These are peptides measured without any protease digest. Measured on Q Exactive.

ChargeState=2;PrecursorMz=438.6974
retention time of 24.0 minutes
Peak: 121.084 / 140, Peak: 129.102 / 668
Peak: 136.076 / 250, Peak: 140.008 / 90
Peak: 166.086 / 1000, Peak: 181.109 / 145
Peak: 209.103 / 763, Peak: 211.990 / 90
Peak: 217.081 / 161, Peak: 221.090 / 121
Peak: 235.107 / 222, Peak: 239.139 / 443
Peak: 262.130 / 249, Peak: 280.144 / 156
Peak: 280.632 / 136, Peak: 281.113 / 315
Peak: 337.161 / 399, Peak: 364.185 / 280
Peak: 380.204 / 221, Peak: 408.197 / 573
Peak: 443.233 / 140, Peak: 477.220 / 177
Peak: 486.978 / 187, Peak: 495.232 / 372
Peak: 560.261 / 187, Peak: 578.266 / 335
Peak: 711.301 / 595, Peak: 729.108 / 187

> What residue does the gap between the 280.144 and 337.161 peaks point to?
It works out to 57.017, which fits glycine (G) (residue mass 57.021).

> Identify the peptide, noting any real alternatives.
HAAGASTDF (0.99)

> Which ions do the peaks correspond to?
[(166.086, "y1"), (209.103, "b2"), (711.301, "b8"), (408.197, "b5"), (337.161, "b4"), (495.232, "b6"), (578.266, "b7-H2O"), (281.113, "y2"), (262.130, "b3-H2O"), (380.204, "a5"), (477.220, "b6-H2O"), (217.081, "int. TD"), (280.144, "b3"), (181.109, "a2")]

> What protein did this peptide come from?
Atypical kinase COQ8A, mitochondrial (COQ8A, Q8NI60), residues 85 to 93.

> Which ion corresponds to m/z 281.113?
m/z 281.113 is y2: the last 2 residues (DF), charge 1+.